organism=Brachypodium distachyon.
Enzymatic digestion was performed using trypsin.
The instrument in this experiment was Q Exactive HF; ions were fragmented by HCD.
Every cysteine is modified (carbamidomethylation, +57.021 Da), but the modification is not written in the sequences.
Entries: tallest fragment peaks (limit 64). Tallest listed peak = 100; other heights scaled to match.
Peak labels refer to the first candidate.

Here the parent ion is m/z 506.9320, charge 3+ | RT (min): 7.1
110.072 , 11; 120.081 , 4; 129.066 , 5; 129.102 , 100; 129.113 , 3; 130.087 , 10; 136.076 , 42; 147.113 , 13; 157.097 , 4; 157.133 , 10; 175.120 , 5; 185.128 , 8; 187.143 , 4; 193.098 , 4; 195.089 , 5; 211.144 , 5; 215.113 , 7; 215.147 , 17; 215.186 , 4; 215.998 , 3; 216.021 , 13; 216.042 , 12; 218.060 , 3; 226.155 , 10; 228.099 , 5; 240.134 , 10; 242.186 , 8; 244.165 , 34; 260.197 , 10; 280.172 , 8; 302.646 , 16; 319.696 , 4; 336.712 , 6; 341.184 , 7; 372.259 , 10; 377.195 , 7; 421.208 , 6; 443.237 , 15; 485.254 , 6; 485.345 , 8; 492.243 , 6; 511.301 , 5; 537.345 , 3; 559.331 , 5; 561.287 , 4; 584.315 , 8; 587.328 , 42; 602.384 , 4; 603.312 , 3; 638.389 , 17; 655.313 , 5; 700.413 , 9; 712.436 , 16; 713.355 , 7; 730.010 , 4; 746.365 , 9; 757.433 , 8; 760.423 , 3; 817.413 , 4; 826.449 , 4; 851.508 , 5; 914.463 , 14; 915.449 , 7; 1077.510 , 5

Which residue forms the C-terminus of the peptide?
Lysine, K.

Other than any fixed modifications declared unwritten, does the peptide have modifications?
No modification to report.

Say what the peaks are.
147.113 y1 +K | 260.197 y2 +L | 561.287 y5 +EGD | 746.365 y7 +GQ | 817.413 y8 +A | 914.463 y9 +P | 1077.510 y10 +Y | 603.312 y11 2+ +K | 185.128 b2 +IA | 129.102 y1-H2O | 130.087 y1-NH3 | 242.186 y2-H2O | 157.133 a2 | 421.208 internal EKY | 492.243 internal AEKY | 136.076 imm. Y

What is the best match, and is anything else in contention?
IAEKYPAGQEGDLK (confidence 99%)

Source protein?
Peptidase M16C associated domain-containing protein (LOC100836872, I1IEX5), residues 370 to 383.